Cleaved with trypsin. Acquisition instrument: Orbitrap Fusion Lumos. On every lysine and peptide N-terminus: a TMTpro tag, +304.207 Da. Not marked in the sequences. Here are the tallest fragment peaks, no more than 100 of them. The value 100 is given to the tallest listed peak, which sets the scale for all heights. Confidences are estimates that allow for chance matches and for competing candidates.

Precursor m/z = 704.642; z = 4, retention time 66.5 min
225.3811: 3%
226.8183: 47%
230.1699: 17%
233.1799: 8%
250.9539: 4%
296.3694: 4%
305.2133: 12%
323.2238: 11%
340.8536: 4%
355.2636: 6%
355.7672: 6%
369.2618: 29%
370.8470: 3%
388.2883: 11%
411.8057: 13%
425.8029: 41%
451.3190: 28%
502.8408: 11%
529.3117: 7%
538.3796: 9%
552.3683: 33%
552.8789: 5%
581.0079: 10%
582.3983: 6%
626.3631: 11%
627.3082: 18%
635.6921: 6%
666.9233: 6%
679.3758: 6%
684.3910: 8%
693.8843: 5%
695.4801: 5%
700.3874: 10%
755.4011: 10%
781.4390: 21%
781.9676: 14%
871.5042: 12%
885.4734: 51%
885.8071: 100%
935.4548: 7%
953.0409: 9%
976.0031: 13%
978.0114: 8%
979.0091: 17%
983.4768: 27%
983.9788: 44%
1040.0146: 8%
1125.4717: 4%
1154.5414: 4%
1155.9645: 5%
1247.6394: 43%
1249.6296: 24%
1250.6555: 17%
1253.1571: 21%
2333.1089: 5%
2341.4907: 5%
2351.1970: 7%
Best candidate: KLPGVTQTEVGYMGGDTK with a sodium ion in place of a proton (+21.982 Da); the site is not settled (low)
Neutral mass: 2814.539 Da
Marked peaks:
* 305.21 = intact tag
* 369.26 = b1^2
* 425.80 = b2^2
* 451.32 = y1
* 502.84 = b4^2
* 552.37 = y2
* 627.31 = y9^2
* 666.92 = b7^2
* 700.39 = prec-NH3^4
* 781.97 = b9^2
* 983.48 = y16^2
* 983.98 = y16^2+i
* 1040.01 = y17^2
* 1154.54 = y8